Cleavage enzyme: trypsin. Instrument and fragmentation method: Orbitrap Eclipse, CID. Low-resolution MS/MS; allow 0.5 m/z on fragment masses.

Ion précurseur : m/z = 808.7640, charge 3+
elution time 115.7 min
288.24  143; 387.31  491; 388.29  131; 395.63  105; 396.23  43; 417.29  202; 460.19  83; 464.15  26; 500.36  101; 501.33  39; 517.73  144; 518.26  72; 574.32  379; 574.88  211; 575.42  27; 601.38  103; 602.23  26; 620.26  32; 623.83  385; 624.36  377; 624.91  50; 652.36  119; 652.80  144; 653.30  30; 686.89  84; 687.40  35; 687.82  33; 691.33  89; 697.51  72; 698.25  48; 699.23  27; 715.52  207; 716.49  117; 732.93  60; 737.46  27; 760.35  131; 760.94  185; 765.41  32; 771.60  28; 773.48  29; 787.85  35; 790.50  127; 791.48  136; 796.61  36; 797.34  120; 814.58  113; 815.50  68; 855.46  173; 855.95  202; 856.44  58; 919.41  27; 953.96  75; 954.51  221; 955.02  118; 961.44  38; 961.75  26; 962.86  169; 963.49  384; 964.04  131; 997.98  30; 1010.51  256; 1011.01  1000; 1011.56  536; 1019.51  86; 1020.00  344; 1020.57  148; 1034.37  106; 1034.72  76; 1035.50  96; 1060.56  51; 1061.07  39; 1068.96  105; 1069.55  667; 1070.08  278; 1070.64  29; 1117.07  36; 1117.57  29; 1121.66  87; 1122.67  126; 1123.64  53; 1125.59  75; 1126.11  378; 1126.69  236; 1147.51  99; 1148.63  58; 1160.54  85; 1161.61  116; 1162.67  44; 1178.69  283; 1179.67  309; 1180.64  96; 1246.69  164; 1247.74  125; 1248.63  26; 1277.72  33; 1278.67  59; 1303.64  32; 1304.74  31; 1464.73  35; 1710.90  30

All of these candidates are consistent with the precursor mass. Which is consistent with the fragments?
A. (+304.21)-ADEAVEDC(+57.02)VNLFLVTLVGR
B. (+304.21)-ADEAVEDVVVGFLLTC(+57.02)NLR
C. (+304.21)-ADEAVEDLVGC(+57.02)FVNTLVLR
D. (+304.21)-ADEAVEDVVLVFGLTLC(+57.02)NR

C, sequence (+304.21)-ADEAVEDLVGC(+57.02)FVNTLVLR. b and y ions matched in the spectrum: 5 for A, 7 for B, 18 for C and 7 for D.

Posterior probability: 0.99
Explained peaks: 387.31 y3; 623.83 b9++; 574.32 b8++; 1020.00 b16++; 1178.69 y10; 1010.51 b16-H2O++; 715.52 y6; 855.46 b13++; 962.86 b15++; 1246.69 b9; 652.80 b10++; 288.24 y2; 388.29 y3 isotope; 790.50 b5; 1247.74 b9 isotope; 716.49 y6 isotope; 1161.61 y10-NH3; 814.58 y7; 1034.37 b7; 1068.96 b17++; 601.38 y5; 500.36 y4; 1147.51 b8; 691.33 b4; 1121.66 y9; 686.89 y12-H2O++; 1125.59 b18++; 953.96 b15-H2O++; 697.51 y6-H2O; 815.50 y7 isotope; 1148.63 b8 isotope; 1162.67 y10-NH3 isotope; 501.33 y4 isotope; 961.44 y8; 796.61 y7-H2O; 1277.72 y11; 620.26 b3; 1303.64 b10; 1304.74 b10 isotope; 919.41 b6; 602.23 y5 isotope